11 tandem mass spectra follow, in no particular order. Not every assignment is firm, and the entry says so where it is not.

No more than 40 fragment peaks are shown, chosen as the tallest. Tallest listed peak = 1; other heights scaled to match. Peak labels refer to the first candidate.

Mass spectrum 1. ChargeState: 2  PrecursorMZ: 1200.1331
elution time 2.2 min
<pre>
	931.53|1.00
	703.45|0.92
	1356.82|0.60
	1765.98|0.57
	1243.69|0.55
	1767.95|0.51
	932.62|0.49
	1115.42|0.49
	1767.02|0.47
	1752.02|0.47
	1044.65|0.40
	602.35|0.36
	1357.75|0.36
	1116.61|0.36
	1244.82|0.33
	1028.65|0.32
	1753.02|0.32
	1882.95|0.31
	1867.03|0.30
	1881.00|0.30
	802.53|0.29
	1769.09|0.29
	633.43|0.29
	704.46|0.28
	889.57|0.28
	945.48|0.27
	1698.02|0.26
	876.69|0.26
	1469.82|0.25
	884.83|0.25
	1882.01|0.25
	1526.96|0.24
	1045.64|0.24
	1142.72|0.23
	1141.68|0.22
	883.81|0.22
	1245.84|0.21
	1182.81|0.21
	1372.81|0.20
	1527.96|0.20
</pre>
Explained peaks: 703.45 b6 | 1767.95 y17 M+1 | 1767.02 y17 | 1881.00 y18 | 704.46 b6 M+1 | 1882.01 y18 M+1 | 1372.81 b14
Candidate peptides:
1. YVRVNAPAGATSGKYYPVVVMR selected as M+1 | low
2. IGIIGAMEEEVTLLRDKIENR | very low
Precursor neutral mass: 2398.252 Da (M+1 peak)

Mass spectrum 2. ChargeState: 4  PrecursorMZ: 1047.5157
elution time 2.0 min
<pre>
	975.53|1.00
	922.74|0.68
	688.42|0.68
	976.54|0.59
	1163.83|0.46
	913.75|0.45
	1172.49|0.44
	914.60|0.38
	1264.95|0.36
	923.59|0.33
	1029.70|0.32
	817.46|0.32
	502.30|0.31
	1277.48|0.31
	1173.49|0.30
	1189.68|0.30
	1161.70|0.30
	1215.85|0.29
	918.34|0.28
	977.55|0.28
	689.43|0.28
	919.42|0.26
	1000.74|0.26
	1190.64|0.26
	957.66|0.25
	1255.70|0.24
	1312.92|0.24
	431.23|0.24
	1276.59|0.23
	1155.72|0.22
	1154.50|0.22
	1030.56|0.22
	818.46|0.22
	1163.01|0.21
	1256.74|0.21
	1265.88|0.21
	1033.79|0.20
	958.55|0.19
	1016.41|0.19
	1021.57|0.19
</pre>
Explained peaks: 975.53 y8 | 922.74 b17(2+) | 688.42 y5 | 976.54 y8 M+1 | 1172.49 y20(2+) | 1264.95 b23(2+) | 817.46 y6 | 502.30 y4 | 1189.68 y10 | 689.43 y5 M+1 | 1190.64 y10 M+1 | 1255.70 b23-H2O(2+) | 1312.92 b24-H2O(2+) or y23-H2O(2+) | 431.23 y3 | 818.46 y6 M+1
Candidate peptides:
1. YADADLNDVTLHSEVSLPFDLLVNQNLTLGTEWAQQR selected as M+1 | very low
2. YADADLNDVTLHSEVSLPFDLLVNQN(deam)LTLGTEWAQQR | very low
3. YADADLNDVTLHSEVSLPFDLLVN(deam)QNLTLGTEWAQQR | very low
4. YADADLNDVTLHSEVSLPFDLLVNQ(deam)NLTLGTEWAQQR | very low
Precursor neutral mass: 4186.034 Da (M+1 peak)

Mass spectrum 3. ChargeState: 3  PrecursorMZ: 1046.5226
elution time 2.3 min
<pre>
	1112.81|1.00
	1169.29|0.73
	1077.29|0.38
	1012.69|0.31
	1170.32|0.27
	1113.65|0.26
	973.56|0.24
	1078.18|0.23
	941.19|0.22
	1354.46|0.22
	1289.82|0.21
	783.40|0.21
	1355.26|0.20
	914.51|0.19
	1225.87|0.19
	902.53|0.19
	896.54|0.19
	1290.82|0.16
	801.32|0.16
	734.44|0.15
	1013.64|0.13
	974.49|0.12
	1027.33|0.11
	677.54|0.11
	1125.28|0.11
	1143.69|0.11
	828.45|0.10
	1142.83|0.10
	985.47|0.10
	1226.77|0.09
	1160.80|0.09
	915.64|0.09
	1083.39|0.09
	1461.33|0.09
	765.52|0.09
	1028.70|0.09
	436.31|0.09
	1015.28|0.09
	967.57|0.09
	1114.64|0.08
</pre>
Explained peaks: 1112.81 y20(2+) | 1169.29 y21(2+) | 1077.29 y19(2+) | 1012.69 y18(2+) | 941.19 y25(3+) | 1354.46 y24(2+) | 1289.82 y23(2+) | 783.40 y14(2+) or b7-H2O | 914.51 b8 | 1225.87 y22(2+) | 896.54 b8-H2O | 801.32 b7 | 985.47 b9 | 915.64 b8 M+1 | 1461.33 y26(2+) | 967.57 b9-H2O
Candidate peptides:
1. SETIEQLIAEDETLDANELGEILHAIE(me)K | very low
2. SETIEQLIAEDETLDANE(me)LGEILHAIEK | very low
3. SETIEQLIAEDETLDANELGE(me)ILHAIEK | very low
Precursor neutral mass: 3136.546 Da

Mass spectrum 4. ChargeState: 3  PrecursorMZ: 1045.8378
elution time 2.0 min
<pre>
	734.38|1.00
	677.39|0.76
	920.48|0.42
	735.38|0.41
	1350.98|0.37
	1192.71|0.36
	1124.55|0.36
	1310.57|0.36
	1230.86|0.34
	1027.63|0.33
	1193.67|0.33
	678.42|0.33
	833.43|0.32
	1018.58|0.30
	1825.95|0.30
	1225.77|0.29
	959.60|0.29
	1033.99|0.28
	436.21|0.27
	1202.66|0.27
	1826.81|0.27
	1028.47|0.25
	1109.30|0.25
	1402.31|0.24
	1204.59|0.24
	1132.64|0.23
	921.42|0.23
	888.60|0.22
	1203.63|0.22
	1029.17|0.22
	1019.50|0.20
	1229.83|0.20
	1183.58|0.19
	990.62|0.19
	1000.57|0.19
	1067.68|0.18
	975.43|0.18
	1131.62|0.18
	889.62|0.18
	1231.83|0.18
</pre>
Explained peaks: 734.38 y8 | 677.39 y7 | 920.48 y10 | 735.38 y8 M+1 | 1350.98 b28(2+) | 1192.71 b24-H2O(2+) | 1124.55 y12 | 1310.57 y14 | 678.42 y7 M+1 | 833.43 y9 | 1825.95 b18 | 436.21 y4 | 1826.81 b18 M+1 | 1204.59 y25(2+) | 921.42 y10 M+1 | 1229.83 b25(2+) | 1067.68 y11
Candidate peptides:
1. SLLNQN(deam)GDGYGGSLTYAIGEGFSVGGAITTSK | low
2. SLLN(deam)QNGDGYGGSLTYAIGEGFSVGGAITTSK | very low
3. SLLNQ(deam)NGDGYGGSLTYAIGEGFSVGGAITTSK | very low
Precursor neutral mass: 3134.492 Da

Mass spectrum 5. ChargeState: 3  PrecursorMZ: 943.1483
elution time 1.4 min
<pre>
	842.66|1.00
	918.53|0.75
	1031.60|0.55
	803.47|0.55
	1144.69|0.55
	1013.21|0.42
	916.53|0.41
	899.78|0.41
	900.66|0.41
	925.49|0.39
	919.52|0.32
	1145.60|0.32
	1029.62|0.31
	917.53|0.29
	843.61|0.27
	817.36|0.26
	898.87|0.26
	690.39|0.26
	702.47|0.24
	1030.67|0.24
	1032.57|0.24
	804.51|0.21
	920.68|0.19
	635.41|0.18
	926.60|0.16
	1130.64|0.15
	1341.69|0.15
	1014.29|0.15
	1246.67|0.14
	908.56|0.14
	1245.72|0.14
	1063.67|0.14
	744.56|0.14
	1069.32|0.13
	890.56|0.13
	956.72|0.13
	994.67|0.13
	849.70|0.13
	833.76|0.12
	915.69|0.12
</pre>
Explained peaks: 842.66 y16(2+) | 918.53 y9 | 1031.60 y10 | 803.47 b7 | 1144.69 b10 | 1013.21 y19(2+) | 916.53 b8 | 919.52 y9 M+1 | 1145.60 b10 M+1 | 1029.62 b9 | 917.53 b8 M+1 | 817.36 y8 | 690.39 b6 | 702.47 y7 | 1030.67 b9 M+1 | 1032.57 y10 M+1 | 804.51 b7 M+1 | 1130.64 y11 | 1245.72 y12 | 1063.67 b19(2+) | 744.56 y14(2+) | 956.72 y18(2+) | 849.70 b15(2+)
Candidate peptides:
1. M(ox)KDDAIIILDPVNQDVITDGLNN(deam)GVK | medium
2. M(ox)KDDAIIILDPVNQDVITDGLN(deam)NGVK | very low
Precursor neutral mass: 2826.423 Da

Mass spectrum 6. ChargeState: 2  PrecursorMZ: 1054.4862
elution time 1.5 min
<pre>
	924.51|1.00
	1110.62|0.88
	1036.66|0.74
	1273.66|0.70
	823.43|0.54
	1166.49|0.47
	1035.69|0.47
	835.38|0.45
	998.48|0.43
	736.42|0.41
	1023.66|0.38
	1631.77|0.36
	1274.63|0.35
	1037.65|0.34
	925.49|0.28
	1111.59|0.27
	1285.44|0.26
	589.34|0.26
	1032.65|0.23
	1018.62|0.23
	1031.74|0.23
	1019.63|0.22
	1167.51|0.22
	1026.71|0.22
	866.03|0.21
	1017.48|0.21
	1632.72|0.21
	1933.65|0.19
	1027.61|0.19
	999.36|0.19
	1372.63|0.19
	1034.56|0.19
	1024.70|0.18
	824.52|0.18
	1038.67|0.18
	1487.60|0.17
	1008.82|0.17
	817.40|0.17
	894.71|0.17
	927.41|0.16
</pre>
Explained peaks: 924.51 y8 | 1110.62 y10 | 1273.66 y11 | 823.43 y7 | 1166.49 b11-H2O | 835.38 b8 | 998.48 b9 | 736.42 y6 | 1023.66 y9 | 1631.77 y15 | 1274.63 y11 M+1 | 925.49 y8 M+1 | 1111.59 y10 M+1 | 1285.44 b12 | 589.34 y5 | 1167.51 b11-H2O M+1 | 866.03 y16(2+) | 1632.72 y15 M+1 | 999.36 b9 M+1 | 1372.63 b13 | 1024.70 y9 M+1 | 824.52 y7 M+1 | 817.40 b8-H2O | 894.71 y17(2+)
Candidate peptides:
1. (ac)-DYGVGSDVYSVTSFTELAR | low
Precursor neutral mass: 2106.958 Da

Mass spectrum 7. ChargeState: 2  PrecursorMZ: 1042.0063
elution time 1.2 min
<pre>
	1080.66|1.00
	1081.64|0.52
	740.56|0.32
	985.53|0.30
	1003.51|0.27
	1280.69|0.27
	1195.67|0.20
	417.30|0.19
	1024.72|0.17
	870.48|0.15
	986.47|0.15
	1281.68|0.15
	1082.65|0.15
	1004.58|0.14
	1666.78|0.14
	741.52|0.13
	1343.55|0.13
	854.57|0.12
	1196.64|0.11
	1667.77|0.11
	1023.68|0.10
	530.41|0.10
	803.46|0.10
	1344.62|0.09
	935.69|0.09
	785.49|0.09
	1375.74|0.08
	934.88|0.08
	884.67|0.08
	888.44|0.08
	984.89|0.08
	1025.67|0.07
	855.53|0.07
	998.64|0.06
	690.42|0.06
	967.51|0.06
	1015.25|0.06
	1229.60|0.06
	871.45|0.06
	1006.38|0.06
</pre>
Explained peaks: 740.56 y6 | 1280.69 y11 | 417.30 b4 or y3 | 1281.68 y11 M+1 | 1666.78 b16 or y15 | 741.52 y6 M+1 | 1343.55 b13 | 1023.68 y9 | 530.41 y4 | 803.46 b8 | 1344.62 b13 M+1 | 785.49 b8-H2O | 1375.74 y12-H2O | 934.88 y17(2+) | 884.67 y16(2+) | 984.89 y18(2+) | 690.42 b7
Candidate peptides:
1. DVTTGDTLC(cam)D(-h2o)PDAPIILER | medium
Precursor neutral mass: 2081.998 Da

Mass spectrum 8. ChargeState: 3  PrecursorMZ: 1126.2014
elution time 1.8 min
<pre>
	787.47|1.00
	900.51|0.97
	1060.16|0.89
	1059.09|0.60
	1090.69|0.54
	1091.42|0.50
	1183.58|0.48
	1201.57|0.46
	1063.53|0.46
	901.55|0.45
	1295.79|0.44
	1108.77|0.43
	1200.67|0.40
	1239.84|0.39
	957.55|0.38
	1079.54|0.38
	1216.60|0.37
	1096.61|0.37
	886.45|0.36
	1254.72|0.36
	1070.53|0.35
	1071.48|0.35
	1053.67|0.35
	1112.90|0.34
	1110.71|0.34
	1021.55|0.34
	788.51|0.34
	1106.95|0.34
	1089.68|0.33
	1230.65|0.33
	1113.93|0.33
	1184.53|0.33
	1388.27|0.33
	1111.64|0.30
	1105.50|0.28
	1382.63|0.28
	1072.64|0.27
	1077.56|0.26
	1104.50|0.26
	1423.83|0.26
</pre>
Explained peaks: 787.47 y8 | 900.51 y9 | 1183.58 b11 | 1063.53 y10 | 901.55 y9 M+1 | 1295.79 b23(2+) | 1216.60 y11 | 886.45 b8 | 1254.72 b12 | 1070.53 b10 | 1021.55 y28(3+) | 788.51 y8 M+1 | 1184.53 b11 M+1 | 1388.27 b25(2+) | 1382.63 b13 | 1423.83 b26(2+)
Candidate peptides:
1. AEDRDAVEALLAQYGLADC(cam)VH(ox)YLGQALAGDR | very low
Precursor neutral mass: 3375.582 Da

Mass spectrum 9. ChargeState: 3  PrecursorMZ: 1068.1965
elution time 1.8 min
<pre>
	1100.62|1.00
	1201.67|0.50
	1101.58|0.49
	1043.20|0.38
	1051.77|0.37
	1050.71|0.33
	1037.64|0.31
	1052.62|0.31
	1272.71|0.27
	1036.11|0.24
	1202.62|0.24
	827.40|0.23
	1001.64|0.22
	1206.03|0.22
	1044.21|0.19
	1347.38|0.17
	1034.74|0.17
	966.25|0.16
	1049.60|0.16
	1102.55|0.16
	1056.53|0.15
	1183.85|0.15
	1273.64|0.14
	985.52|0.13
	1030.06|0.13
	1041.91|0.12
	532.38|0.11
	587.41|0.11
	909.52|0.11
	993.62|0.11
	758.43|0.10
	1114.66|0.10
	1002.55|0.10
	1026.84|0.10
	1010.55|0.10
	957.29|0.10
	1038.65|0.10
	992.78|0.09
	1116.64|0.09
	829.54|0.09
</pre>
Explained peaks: 1100.62 y10 | 1201.67 y11 | 1101.58 y10 M+1 | 1043.20 b19-H2O(2+) | 1051.77 b19(2+) | 1272.71 y12 | 1202.62 y11 M+1 | 1001.64 b18(2+) | 966.25 b17(2+) | 1273.64 y12 M+1 | 985.52 y9-H2O | 532.38 y4 | 909.52 b16(2+) | 758.43 y6 | 829.54 y7
Candidate peptides:
1. ELLTQM(diox)GQLYGHVADELATPSSAILDIER | very low
Precursor neutral mass: 3201.568 Da

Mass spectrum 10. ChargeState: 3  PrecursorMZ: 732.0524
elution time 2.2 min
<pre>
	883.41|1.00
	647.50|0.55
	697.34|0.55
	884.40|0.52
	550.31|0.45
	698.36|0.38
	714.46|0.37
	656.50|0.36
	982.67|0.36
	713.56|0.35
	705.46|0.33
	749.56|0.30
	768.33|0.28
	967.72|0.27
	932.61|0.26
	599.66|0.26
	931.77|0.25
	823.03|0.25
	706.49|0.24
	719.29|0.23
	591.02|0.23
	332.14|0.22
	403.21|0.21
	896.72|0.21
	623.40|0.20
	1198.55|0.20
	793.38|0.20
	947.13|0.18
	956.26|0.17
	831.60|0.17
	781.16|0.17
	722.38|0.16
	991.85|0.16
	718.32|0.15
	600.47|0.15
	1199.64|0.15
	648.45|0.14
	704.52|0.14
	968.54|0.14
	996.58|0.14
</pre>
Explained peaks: 883.41 y9 | 647.50 b12-H2O(2+) | 697.34 y7 | 884.40 y9 M+1 | 550.31 y6 | 656.50 b12(2+) | 982.67 b9 or y19-H2O(2+) | 713.56 b13(2+) | 749.56 b14(2+) | 768.33 y8 | 967.72 b18(2+) | 599.66 b11(2+) | 823.03 b15(2+) | 591.02 b11-H2O(2+) | 332.14 y4 | 403.21 y5 | 896.72 b16(2+) | 1198.55 b11 | 947.13 y18-H2O(2+) | 956.26 y18(2+) | 722.38 b7 | 991.85 y19(2+) | 1199.64 b11 M+1 | 996.58 y10
Candidate peptides:
1. VLAPINNFIN(deam)TLDAFFAAGGK | medium
2. VLAPIN(deam)NFINTLDAFFAAGGK | very low
Precursor neutral mass: 2193.135 Da

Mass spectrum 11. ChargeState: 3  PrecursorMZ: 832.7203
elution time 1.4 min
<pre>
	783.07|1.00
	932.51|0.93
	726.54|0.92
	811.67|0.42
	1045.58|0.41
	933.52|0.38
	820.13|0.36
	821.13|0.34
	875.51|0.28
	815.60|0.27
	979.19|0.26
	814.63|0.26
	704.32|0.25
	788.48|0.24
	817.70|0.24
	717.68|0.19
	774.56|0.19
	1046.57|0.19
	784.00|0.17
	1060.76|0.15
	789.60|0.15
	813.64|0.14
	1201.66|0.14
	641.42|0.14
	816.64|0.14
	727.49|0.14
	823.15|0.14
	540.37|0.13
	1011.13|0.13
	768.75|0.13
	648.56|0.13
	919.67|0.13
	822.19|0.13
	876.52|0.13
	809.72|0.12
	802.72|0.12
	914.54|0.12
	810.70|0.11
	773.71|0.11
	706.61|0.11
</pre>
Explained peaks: 783.07 b13(2+) | 932.51 y8 | 726.54 b12(2+) | 811.67 b14(2+) | 1045.58 y9 | 933.52 y8 M+1 | 875.51 y7 | 979.19 b17(2+) | 788.48 y6 | 1046.57 y9 M+1 | 1060.76 b18(2+) | 789.60 y6 M+1 | 1201.66 y11 | 641.42 y5 | 540.37 y4 | 648.56 b10(2+) | 919.67 b16-H2O(2+) | 876.52 y7 M+1 | 914.54 y8-H2O | 706.61 y13(2+)
Candidate peptides:
1. YRYEEDNS(fo)PLGVIGSFTYTEK | very low
2. (fo)-YRYEEDNSPLGVIGSFTYTEK | very low
Precursor neutral mass: 2495.139 Da

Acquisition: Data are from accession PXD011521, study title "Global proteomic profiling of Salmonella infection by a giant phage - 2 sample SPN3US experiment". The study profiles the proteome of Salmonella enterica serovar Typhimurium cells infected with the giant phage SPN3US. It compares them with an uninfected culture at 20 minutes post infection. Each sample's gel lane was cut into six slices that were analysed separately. Digested with trypsin. Spectra from LTQ Orbitrap Velos. Expect fragment mass errors of up to 0.5 m/z.